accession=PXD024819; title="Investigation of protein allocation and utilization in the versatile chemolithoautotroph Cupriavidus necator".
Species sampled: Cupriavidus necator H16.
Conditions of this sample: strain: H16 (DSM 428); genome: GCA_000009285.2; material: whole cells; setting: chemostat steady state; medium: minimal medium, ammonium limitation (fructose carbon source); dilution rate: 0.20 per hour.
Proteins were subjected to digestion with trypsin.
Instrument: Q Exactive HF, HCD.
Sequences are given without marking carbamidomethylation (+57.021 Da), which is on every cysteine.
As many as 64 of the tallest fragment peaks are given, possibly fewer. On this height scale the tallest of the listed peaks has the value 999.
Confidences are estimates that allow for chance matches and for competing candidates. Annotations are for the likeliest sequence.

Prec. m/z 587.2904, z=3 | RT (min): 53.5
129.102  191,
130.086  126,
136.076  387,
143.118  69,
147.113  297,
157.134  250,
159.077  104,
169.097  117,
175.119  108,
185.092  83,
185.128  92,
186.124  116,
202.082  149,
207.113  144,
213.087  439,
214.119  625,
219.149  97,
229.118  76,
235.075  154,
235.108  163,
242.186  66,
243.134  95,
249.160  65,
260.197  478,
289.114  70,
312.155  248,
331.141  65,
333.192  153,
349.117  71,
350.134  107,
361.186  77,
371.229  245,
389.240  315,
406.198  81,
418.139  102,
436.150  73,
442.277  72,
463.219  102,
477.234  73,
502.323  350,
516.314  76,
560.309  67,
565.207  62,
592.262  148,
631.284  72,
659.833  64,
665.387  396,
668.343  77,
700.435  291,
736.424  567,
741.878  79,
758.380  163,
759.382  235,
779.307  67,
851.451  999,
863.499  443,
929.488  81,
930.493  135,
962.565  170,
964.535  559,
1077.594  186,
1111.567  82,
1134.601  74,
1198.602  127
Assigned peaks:
y1 +K 147.113
y2 +L 260.197
y3 +E 389.240
y4 +I 502.323
y5 +Y 665.387
y6 +A 736.424
y7 +D 851.451
y8 +I 964.535
y9 +M(+15.99) 1111.567
y10 +S 1198.602
b3 +GGV 214.119
b4 +F 361.186
y1-18 129.102
y1-17 130.086
y2-18 242.186
y3-18 371.229
y10-64 1134.601
b7-18 631.284
b8-17 779.307
a3 186.124
a4 333.192
internal-SN 202.082
internal-FS-28 207.113
internal-ID 229.118
internal-SM(+15.99) 235.075
internal-FS 235.108
internal-IE 243.134
internal-SNS 289.114
internal-NSM(+15.99) 349.117
internal-DAY 350.134
internal-YIE 406.198
internal-SNSM(+15.99) 436.150
internal-IDAY 463.219
internal-AYIE 477.234
imm(Y) 136.076
Rank 1: GGVFSNSM(+15.99)IDAYIELK [near certain]
PTMs: oxidation on M8
Matched intensity: 65%
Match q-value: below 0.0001
Protein match: Glutamine synthetase (glnA1, Q0K990)
Organism: Cupriavidus necator
Observed mass: 1758.849 Da